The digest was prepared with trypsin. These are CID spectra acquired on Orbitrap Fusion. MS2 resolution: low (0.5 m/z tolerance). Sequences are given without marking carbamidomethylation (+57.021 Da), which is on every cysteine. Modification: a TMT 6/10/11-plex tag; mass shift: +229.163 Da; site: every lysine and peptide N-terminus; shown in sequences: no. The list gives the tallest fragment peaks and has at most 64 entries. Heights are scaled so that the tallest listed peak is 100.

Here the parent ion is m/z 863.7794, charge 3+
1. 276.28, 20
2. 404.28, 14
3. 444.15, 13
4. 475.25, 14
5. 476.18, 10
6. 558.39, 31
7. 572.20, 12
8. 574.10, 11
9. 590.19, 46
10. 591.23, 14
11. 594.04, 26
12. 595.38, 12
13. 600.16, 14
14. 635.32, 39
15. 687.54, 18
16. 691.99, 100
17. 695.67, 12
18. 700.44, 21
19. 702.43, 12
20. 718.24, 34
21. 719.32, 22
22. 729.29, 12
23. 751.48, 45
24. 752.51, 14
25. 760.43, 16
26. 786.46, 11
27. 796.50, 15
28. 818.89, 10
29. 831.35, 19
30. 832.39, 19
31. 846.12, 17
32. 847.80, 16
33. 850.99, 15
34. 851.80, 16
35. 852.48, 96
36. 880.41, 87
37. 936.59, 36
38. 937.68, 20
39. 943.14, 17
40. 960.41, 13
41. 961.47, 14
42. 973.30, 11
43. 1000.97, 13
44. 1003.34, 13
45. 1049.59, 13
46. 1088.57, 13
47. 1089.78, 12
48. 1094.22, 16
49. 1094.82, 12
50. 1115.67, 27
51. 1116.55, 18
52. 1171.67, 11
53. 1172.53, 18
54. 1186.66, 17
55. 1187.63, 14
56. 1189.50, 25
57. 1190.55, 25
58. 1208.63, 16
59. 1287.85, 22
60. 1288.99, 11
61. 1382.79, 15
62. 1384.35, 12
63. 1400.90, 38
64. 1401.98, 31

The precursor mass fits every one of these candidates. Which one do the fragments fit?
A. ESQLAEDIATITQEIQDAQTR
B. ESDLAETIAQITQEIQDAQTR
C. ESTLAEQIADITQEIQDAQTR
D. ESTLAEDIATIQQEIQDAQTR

It's A: ESQLAEDIATITQEIQDAQTR. In terms of matched b and y ions, the counts are 18 for A, 14 for B, 14 for C and 10 for D.

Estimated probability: 0.99
What each peak is: y2 (276.28) | y3 (404.28) | y4 (475.25) | b8²⁺ (558.39) | y5 (590.19) | y5+i (591.23) | y10²⁺ (595.38) | b10-H2O²⁺ (635.32) | b4 (687.54) | b11-H2O²⁺ (691.99) | y6-H2O (700.44) | y12²⁺ (702.43) | y6 (718.24) | b12²⁺ (751.48) | y7 (831.35) | b14²⁺ (880.41) | b15²⁺ (936.59) | y8 (960.41) | b16²⁺ (1000.97) | y9 (1088.57) | b8 (1115.67) | b8+i (1116.55) | b9 (1186.66) | b9+i (1187.63) | y10 (1189.50) | b10 (1287.85) | b10+i (1288.99) | b11-H2O (1382.79) | b11 (1400.90) | b11+i (1401.98)